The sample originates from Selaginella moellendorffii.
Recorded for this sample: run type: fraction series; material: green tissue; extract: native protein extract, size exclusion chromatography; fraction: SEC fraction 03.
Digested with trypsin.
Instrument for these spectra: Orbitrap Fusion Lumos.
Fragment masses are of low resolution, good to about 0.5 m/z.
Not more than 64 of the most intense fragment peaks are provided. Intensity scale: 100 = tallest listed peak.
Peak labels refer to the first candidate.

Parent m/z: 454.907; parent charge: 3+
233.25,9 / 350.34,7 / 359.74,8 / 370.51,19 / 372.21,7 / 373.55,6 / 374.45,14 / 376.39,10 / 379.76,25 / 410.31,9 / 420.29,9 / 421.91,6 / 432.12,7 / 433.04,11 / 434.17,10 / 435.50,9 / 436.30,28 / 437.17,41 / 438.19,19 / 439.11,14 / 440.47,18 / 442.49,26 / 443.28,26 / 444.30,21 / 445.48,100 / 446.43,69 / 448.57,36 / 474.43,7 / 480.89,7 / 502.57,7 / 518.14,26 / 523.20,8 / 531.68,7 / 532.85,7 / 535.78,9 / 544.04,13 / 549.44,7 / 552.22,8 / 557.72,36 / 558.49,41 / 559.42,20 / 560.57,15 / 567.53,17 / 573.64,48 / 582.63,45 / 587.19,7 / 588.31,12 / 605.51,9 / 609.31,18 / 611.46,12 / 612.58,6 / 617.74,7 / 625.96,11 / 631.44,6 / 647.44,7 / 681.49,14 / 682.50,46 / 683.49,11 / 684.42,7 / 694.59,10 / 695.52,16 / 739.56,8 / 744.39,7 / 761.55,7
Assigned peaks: y4 474.43, y5 611.46, y6^2 379.76, y8^2 518.14, y9^2 582.63, b7^2 445.48, y5 isotope 612.58
Leading candidate: AKEFEFHDIVK - 99%
Explained intensity: 20%; Backbone bonds with an ion: 5 of 10; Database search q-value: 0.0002; Order not shown by the fragments: A1-K2, F4-E5, D8-K11